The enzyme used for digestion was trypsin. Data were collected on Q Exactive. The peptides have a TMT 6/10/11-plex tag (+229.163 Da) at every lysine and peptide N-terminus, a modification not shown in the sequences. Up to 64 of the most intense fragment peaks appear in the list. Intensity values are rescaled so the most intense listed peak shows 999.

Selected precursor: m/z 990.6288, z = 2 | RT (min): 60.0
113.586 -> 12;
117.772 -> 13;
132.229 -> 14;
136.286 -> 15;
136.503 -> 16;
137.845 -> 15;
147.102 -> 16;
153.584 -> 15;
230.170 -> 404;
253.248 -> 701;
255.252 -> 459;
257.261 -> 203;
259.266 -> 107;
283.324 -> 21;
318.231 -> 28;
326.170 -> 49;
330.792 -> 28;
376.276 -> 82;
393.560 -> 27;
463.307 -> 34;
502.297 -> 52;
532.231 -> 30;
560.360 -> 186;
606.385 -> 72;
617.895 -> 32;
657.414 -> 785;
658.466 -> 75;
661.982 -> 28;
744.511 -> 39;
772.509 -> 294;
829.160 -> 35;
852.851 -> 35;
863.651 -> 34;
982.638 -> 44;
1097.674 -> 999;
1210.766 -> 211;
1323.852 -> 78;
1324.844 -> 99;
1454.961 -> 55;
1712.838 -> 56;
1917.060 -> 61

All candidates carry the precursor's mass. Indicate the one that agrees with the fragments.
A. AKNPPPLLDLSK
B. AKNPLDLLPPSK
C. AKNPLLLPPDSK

Answer B: AKNPLDLLPPSK. Number of matched b and y ions: 4 for A, 10 for B and 5 for C.

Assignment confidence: 99%
Peak annotations: b6 = 1097.674, y4 = 657.414, tag ion = 230.170, b3 = 772.509, b7 = 1210.766, y3 = 560.360, b8+i = 1324.844, y1 = 376.276, b8 = 1323.852, b2 = 658.466, PLD internal = 326.170, b5 = 982.638, a3 = 744.511, y2 = 463.307